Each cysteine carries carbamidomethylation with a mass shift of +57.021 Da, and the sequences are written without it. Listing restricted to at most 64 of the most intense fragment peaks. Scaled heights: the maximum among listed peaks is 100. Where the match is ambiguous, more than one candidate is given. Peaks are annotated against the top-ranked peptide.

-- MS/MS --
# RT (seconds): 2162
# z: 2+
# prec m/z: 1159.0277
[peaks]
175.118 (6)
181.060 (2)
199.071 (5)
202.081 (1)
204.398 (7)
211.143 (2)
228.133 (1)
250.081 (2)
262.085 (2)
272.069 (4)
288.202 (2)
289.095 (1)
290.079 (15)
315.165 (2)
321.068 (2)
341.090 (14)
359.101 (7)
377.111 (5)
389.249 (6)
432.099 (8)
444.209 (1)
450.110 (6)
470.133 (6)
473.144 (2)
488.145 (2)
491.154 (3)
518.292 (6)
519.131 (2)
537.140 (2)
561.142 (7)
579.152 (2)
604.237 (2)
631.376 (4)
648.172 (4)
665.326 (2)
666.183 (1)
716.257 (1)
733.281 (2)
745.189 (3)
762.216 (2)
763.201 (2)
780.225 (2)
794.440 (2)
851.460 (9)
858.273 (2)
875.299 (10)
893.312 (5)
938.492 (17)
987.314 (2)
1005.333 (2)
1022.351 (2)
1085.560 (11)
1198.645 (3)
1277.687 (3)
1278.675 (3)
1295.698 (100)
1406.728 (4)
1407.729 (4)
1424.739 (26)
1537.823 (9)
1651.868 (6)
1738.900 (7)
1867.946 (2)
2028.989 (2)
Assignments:
y1 +R: 175.118
y2 +L: 288.202
y3 +T: 389.249
y4 +E: 518.292
y5 +I: 631.376
y6 +Y: 794.440
y7 +G: 851.460
y8 +S: 938.492
y9 +F: 1085.560
y10 +L: 1198.645
y11 +P: 1295.698
y12 +E: 1424.739
y13 +L: 1537.823
y14 +N: 1651.868
y15 +S: 1738.900
y16 +E: 1867.946
b2 +Q(deam)C: 290.079
b3 +C: 450.110
b4 +E: 579.152
b5 +S: 666.183
b6 +N: 780.225
b7 +L: 893.312
b8 +E: 1022.351
y11-H2O: 1277.687
y11-NH3: 1278.675
y12-H2O: 1406.728
b2-H2O: 272.069
b3-H2O: 432.099
b4-H2O: 561.142
b5-H2O: 648.172
b6-H2O: 762.216
b6-NH3: 763.201
b7-H2O: 875.299
b8-NH3: 1005.333
a2: 262.085
int SN: 202.081
int PL: 211.143
int NL: 228.133
int SNL: 315.165
int CC: 321.068
int CES-H2O: 359.101
int CES: 377.111
int ESNL: 444.209
int CESN: 491.154
int CCES: 537.140
int PLFSGY: 665.326
y12-H2O isotope: 1407.729
First choice: Q(deam)CCESNLEPLFSGYIETLR [0.99]
Theoretical neutral mass: 2316.0402 Da
Precursor error: +0.3 ppm
Bond coverage: 17 of 18
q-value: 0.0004
Measured neutral mass: 2316.041 Da

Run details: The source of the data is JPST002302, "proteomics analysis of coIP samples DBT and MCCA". Organism(s): Mus musculus. Conditions of this sample: genotype: wild type; treatment: anti-MCCA antibody pull-down. Peptides were produced with trypsin as the protease. For these measurements the instrument was Q Exactive and fragmentation was done by HCD.